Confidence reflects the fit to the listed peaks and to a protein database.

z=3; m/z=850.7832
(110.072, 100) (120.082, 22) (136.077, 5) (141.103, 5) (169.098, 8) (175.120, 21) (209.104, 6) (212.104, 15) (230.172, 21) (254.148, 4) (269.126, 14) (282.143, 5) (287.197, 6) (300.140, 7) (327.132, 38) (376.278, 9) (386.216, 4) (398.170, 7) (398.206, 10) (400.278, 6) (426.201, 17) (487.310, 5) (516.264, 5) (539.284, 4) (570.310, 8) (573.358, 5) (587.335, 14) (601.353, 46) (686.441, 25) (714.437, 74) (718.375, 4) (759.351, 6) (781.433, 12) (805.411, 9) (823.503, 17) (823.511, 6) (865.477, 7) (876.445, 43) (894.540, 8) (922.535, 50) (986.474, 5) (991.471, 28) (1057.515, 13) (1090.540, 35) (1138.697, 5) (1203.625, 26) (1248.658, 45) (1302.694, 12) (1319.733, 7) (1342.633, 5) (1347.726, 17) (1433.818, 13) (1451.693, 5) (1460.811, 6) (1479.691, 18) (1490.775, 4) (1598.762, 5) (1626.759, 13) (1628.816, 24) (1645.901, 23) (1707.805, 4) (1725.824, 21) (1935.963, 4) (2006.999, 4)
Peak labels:
m/z 175.120: y1 +R
m/z 587.335: y5
m/z 718.375: y6 +M
m/z 805.411: y7 +S
m/z 876.445: y8 +A
m/z 991.471: y9 +D
m/z 1090.540: y10 +V
m/z 1203.625: y11 +I
m/z 1302.694: y12 +V
m/z 1628.816: y15 +PND
m/z 400.278: b2 +(tmt)-GI
m/z 487.310: b3 +S
m/z 601.353: b4 +N
m/z 714.437: b5 +L
m/z 922.535: b7 +HA
m/z 1248.658: b10 +PND
m/z 1347.726: b11 +V
m/z 1460.811: b12 +I
m/z 570.310: y5-NH3
m/z 573.358: a4
m/z 686.441: a5
m/z 894.540: a7
m/z 1319.733: a11
m/z 141.103: internal-AP-CO
m/z 169.098: internal-AP
m/z 209.104: internal-HA
m/z 212.104: internal-PN
m/z 300.140: internal-MPA
m/z 327.132: internal-PND
m/z 398.170: internal-APND
m/z 426.201: internal-PNDV
m/z 539.284: internal-PNDVI
m/z 110.072: imm. H
m/z 230.172: tag ion
Peptide call: (tmt)-GISNLHAPNDVIVDASMPAMIR
Match confidence: very high
Close rivals: none
Chemical formula: C107[13C]4H185N30[15N]O33S2 | Theoretical neutral mass: 2549.3297 Da | Intensity explained: 73% | Cleavages seen: 14 of 21 | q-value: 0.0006

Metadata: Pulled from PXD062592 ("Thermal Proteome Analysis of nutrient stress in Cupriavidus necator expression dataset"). Material from Cupriavidus necator H16 was analysed. The sample: strain: H16; material: cells. Proteolysis was carried out with trypsin. Acquired on Q Exactive. Charge deconvolution was applied to those fragments whose charge was readable.